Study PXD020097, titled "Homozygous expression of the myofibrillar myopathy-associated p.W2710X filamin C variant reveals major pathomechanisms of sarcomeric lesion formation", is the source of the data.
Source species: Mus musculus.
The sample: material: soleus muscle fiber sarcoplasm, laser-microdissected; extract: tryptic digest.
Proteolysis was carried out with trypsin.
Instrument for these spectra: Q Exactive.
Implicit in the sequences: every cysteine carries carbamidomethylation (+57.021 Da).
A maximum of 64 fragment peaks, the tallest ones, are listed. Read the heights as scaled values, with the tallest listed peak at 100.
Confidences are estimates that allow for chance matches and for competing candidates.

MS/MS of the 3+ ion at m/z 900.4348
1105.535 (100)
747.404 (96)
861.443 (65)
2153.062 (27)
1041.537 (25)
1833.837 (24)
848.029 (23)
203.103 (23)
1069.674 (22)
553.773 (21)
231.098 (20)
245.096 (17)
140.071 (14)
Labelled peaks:
203.103 → a2
231.098 → b2
245.096 → internal PM(+15.99)
747.404 → y6
861.443 → y7
1041.537 → y9-CH4SO
1105.535 → y9
2153.062 → y18
Match: TEGGTTVTVKDDQVYPM(+15.99)NPPKYDK
Chance of being right: 60%
Neutral mass: 2698.283 Da